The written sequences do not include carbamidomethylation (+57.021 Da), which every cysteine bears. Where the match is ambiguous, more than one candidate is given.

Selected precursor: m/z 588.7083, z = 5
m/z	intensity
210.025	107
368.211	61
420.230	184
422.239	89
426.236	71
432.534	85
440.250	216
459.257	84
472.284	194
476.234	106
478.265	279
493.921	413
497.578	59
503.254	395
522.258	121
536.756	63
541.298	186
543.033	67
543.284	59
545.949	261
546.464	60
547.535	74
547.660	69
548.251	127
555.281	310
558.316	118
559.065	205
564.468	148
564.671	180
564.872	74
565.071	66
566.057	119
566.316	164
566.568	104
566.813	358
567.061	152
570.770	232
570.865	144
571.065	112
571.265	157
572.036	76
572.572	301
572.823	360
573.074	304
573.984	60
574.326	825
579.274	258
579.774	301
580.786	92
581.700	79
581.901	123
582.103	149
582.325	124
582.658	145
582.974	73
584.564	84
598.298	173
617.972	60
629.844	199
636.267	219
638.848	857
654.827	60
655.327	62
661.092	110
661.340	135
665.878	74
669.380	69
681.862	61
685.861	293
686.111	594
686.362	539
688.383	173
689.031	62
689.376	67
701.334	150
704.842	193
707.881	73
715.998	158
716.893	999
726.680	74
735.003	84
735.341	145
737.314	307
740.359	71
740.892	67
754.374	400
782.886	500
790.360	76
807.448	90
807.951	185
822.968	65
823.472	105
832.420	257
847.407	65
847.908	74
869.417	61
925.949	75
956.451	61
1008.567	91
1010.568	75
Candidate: AQVHNECKRGDIVGVEGFPGKSKKGEL
ID confidence: 0.90
Lower-ranked matches: nothing close
Modified residues: only the fixed ones; Calculated mass: 2938.5083 Da; Precursor mass error: -1.1 ppm; Backbone bonds with an ion: 7 of 26; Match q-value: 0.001; Protein match: Lysine--tRNA ligase (CHLRE_03g160500v5, A8J7C8); Protein positions: 178-204; Precursor neutral mass: 2938.505 Da
Fragment ions:
472.284 → y9 2+
574.326 → y11 2+
638.848 → y12 2+
426.236 → y12 3+
688.383 → y13 2+
459.257 → y13 3+
716.893 → y14 2+
478.265 → y14 3+
822.968 → y16 2+
432.534 → b11 3+
704.842 → b12 2+
754.374 → b13 2+
503.254 → b13 3+
782.886 → b14 2+
522.258 → b14 3+
832.420 → b15 2+
555.281 → b15 3+
598.298 → b16 3+
629.844 → y12-H2O 2+
707.881 → y14-H2O 2+
823.472 → y16 2+ isotope

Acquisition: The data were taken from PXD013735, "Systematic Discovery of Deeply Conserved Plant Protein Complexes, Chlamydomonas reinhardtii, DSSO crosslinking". Species of origin: Chlamydomonas reinhardtii. Co-fractionation and crosslinking mass spectrometry to discover conserved protein complexes in Chlamydomonas reinhardtii. A native cell extract was separated by size exclusion chromatography. Each fraction was crosslinked with DSSO and digested with trypsin or chymotrypsin, and each digest was run twice. Recorded for this sample: run type: fraction series; strain: UTEX 90; material: whole-cell native extract; treatment: DSSO crosslinking (0.5 mM, 1 hour); extract: size exclusion chromatography fraction of native extract; fraction: SEC fraction 15. Digest: chymotrypsin. Note that the data were acquired on Orbitrap Fusion Lumos with CID fragmentation.